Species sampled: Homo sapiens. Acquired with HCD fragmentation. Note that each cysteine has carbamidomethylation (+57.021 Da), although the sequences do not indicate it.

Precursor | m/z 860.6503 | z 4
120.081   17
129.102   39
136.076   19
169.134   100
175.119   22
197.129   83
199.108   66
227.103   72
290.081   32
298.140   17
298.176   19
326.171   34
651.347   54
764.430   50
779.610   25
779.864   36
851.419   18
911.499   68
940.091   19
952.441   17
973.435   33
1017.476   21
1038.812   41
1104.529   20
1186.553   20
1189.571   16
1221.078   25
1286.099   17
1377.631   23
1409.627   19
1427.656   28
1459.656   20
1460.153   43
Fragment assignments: y(1) +R at 175.119; y(5) at 651.347; y(6) +I at 764.430; y(7) +F at 911.499; y(19)++ at 1221.078; y(23)++ at 1459.656; y(23)+++ at 973.435; y(25)+++ +PV at 1038.812; b(2) +VP at 197.129; b(3) +E at 326.171; y(23)-CH4SO++ at 1427.656; a(2) at 169.134; a(3) at 298.176; internal PE-CO at 199.108; internal PE at 227.103; internal CE at 290.081; immonium F at 120.081; immonium Y at 136.076; y(23)++ M+1 at 1460.153
What it could be: {"VPEPVTSCEAYEEDRETFM(ox)NKFIYEIAR": "90%"}
Explained intensity: 73% | Source protein: Alpha-fetoprotein (AFP, P02771) | Location: 141-168 | Organism: Homo sapiens | Observed mass: 3438.572 Da